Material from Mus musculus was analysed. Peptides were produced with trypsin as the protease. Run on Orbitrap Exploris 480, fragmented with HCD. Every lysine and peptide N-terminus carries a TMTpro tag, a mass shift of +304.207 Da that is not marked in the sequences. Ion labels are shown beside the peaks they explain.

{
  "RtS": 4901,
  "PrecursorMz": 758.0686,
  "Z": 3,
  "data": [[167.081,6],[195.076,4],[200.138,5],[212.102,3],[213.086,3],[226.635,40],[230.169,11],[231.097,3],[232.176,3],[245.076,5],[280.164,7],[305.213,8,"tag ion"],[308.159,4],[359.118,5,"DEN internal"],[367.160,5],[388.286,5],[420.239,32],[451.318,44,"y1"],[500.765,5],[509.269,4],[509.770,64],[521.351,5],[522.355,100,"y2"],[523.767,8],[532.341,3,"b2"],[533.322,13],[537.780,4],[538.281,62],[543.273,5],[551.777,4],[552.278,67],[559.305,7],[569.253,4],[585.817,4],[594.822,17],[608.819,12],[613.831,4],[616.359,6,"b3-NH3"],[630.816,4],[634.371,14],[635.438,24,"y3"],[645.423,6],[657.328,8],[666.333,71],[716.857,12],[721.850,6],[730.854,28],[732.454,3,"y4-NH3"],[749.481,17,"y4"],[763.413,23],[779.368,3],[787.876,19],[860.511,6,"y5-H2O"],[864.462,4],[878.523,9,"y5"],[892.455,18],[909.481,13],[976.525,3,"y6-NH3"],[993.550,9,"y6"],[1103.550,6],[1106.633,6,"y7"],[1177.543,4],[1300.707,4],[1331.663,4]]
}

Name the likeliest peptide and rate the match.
{"NLTEEM[+15.9949]AGLDENIAK": 0.99}

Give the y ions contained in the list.
y1, y2, y3, y4, y5, y6 and y7.